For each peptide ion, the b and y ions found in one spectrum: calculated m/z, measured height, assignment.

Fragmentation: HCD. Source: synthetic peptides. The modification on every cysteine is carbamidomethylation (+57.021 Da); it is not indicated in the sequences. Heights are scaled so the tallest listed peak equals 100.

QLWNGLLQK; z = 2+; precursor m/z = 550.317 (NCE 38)
147.113   100.0 y1
242.150   22.7 b2
275.171   27.9 y2
388.255   20.9 y3
558.361   18.3 y5
672.404   23.0 y6
858.483   20.2 y7

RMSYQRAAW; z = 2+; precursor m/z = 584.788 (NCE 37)
205.097   100.0 y1
276.134   37.2 y2
288.149   17.5 b2
333.655   10.9 b5^2
375.181   24.5 b3
397.701   23.2 y6^2
411.706   98.6 b6^2
447.224   23.7 b7^2
482.743   33.9 b8^2
503.272   11.3 y4
538.244   79.9 b4
631.331   16.6 y5
666.303   64.6 b5
794.394   27.3 y6
881.426   99.1 y7
893.441   6.8 b7
1012.467   89.9 y8

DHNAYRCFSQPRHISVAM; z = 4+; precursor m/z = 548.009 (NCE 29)
150.058   53.1 y1
221.095   28.9 y2
253.093   14.3 b2
320.164   1.8 y3
367.136   1.2 b3
557.252   14.6 b13^3
594.946   15.2 b14^3
623.957   100.0 b15^3
640.267   1.6 b10^2
656.980   19.3 b16^3
680.659   16.7 b17^3
766.844   3.1 b12^2
835.374   16.5 b13^2
891.916   2.5 b14^2
935.432   17.0 b15^2
984.966   2.9 b16^2

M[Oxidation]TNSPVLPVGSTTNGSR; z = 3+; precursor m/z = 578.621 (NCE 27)
175.119   3.1 y1
249.090   9.2 b2
262.151   1.5 y2
318.159   1.5 y6^2
319.172   7.6 y3
363.133   2.5 b3
433.215   9.7 y4
450.165   12.9 b4
488.246   100.0 y10^2
534.263   17.4 y5
544.788   12.4 y11^2
547.218   6.5 b5
635.311   9.2 y6
642.849   1.8 y13^2
646.286   44.5 b6
722.343   11.3 y7
759.371   38.0 b7
779.364   76.4 y8
856.423   4.8 b8
878.433   21.2 y9
955.492   1.7 b9
975.485   43.6 y10

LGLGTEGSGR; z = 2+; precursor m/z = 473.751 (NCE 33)
171.113   25.8 b2
175.119   4.8 y1
232.140   1.6 y2
284.197   3.2 b3
303.646   3.2 y6^2
319.172   2.6 y3
332.156   1.2 y7^2
341.218   2.1 b4
376.194   30.7 y4
388.698   4.3 y8^2
417.209   1.5 y9^2
505.237   25.2 y5
606.284   25.3 y6
663.306   100.0 y7
776.390   15.5 y8
833.411   44.9 y9

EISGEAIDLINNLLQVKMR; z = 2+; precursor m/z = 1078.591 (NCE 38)
175.119   52.2 y1
243.134   24.0 b2
306.159   21.2 y2
434.254   40.6 y3
516.230   9.0 b5
533.323   23.2 y4
587.267   19.9 b6
661.381   40.3 y5
774.465   40.8 y6
887.549   18.7 y7
1001.592   33.8 y8
1115.635   100.0 y9
1228.719   69.8 y10
1341.803   53.1 y11
1456.830   77.7 y12
1569.915   28.1 y13
1640.952   18.7 y14

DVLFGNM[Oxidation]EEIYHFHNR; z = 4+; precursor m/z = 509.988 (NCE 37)
175.119   21.8 y1
213.614   3.8 y3^2
215.103   78.8 b2
287.148   6.5 y4^2
289.162   26.8 y2
328.187   12.8 b3
355.678   39.3 y5^2
426.221   70.2 y3
437.209   29.1 y6^2
464.544   1.4 y10^3
493.751   17.6 y7^2
558.273   22.8 y8^2
573.289   100.0 y4
622.794   17.1 y9^2
646.320   2.0 b6
696.312   9.0 y10^2
710.348   70.9 y5
732.827   6.9 b12^2
753.333   3.0 y11^2
781.844   12.3 y12^2
806.361   1.4 b13^2
855.378   4.0 y13^2
873.411   62.8 y6
986.495   21.3 y7
1115.538   13.4 y8
1244.581   10.9 y9
1327.588   1.6 b11

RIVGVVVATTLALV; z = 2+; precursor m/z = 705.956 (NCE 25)
118.086   4.2 y1
231.170   26.0 y2
302.207   5.1 y3
498.814   11.7 b10^2
555.356   31.8 b11^2
590.874   100.0 b12^2
647.416   10.1 b13^2
723.488   6.8 b7
794.525   9.9 b8
895.572   6.7 b9
996.620   11.7 b10
1109.704   6.6 b11

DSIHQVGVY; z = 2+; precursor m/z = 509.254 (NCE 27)
182.081   100.0 y1
203.066   1.2 b2
281.150   7.3 y2
338.171   2.0 y3
340.672   0.9 b6^2
369.182   9.5 b7^2
418.717   2.6 b8^2
453.209   8.7 b4
565.298   1.4 y5
581.268   19.6 b5
680.336   24.0 b6
702.357   1.8 y6
737.358   79.4 b7
815.441   1.3 y7
836.426   67.7 b8

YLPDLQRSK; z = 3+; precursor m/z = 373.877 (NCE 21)
147.113   3.1 y1
277.155   7.0 b2
316.198   2.6 y5^2
373.711   8.9 y6^2
374.207   37.7 b3
390.246   0.4 y3
422.238   100.0 y7^2
478.780   5.9 y8^2
487.259   0.4 b8^2
518.305   1.8 y4
631.389   2.9 y5
746.416   2.6 y6

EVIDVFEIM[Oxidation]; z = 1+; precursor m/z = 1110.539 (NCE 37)
166.053   47.5 y1
229.118   100.0 b2
279.137   36.1 y2
342.202   8.4 b3
408.180   0.5 y3
457.229   50.0 b4
555.248   1.4 y4
556.298   7.7 b5
703.366   1.3 b6